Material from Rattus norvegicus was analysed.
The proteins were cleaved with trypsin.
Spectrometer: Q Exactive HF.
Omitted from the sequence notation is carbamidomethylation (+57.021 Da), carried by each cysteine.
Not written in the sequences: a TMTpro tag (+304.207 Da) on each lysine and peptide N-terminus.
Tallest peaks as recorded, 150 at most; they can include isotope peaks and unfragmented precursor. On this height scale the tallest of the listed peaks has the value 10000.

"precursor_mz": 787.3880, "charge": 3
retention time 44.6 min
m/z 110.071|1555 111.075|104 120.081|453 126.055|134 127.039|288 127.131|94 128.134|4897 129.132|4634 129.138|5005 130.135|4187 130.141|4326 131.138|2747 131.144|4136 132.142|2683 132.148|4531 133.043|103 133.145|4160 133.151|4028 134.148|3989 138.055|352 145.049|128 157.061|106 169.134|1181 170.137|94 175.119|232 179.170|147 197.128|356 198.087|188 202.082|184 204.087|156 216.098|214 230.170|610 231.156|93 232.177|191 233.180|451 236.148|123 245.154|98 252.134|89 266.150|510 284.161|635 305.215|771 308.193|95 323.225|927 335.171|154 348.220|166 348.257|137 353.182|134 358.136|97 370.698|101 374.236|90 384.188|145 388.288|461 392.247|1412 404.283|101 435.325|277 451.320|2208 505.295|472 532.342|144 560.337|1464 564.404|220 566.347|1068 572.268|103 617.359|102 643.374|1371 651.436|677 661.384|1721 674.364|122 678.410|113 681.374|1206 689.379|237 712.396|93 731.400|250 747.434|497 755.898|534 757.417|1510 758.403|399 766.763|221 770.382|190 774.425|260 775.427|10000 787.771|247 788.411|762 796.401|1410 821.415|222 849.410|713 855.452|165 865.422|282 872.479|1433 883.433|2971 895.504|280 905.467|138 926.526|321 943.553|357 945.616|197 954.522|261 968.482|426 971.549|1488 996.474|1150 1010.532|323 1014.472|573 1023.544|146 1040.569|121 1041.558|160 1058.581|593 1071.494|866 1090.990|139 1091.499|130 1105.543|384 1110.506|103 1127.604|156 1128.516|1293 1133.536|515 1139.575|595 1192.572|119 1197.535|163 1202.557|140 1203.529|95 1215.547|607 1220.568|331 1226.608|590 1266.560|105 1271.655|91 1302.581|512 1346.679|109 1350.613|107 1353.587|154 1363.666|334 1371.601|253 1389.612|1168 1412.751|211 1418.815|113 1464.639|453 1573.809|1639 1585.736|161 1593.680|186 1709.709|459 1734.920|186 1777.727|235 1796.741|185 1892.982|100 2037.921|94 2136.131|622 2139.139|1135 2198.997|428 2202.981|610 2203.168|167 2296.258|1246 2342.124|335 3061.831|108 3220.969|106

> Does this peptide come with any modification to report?
Nope.

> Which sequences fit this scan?
SPATNPVSSSGGMSDDDK (99%)

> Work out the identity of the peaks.
reporter ion: 127.131
reporter ion: 128.134
reporter ion: 129.132
reporter ion: 129.138
reporter ion: 130.135
reporter ion: 130.141
reporter ion: 131.138
reporter ion: 131.144
reporter ion: 132.142
reporter ion: 132.148
reporter ion: 133.145
reporter ion: 133.151
reporter ion: 134.148
internal PV-CO: 169.134
internal PV-CO+i: 170.137
internal PV: 197.128
internal TN-H2O: 198.087
internal SGG: 202.082
internal TN: 216.098
internal PVS-H2O: 266.150
internal PVS: 284.161
intact tag: 305.215
internal PATN: 384.188
b1: 392.247
y1: 451.320
a3: 532.342
b3: 560.337
y2: 566.347
b4-H2O: 643.374
b4: 661.384
y3: 681.374
a5: 747.434
b5-H2O: 757.417
b5-NH3: 758.403
b5: 775.427
y4: 796.401
b6-NH3: 855.452
y5-H2O: 865.422
b6: 872.479
y5: 883.433
a7: 943.553
b7-NH3: 954.522
b7: 971.549
y6: 1014.472
b8-H2O: 1040.569
b8-NH3: 1041.558
b8: 1058.581
y7: 1071.494
y8-H2O: 1110.506
b9-H2O: 1127.604
y8: 1128.516
y9-H2O: 1197.535
y9: 1215.547
b11-H2O: 1271.655
y10: 1302.581
b12: 1346.679
y11-H2O: 1371.601
y11: 1389.612
y13: 1585.736

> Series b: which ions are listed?
b1, b3, b4, b5, b6, b7, b8 and b12.

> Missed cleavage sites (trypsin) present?
None were missed.

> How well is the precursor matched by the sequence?
Error -1.6 ppm vs. calculated m/z 787.3892.

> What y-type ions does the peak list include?
y1, y2, y3, y4, y5, y6, y7, y8, y9, y10, y11 and y13.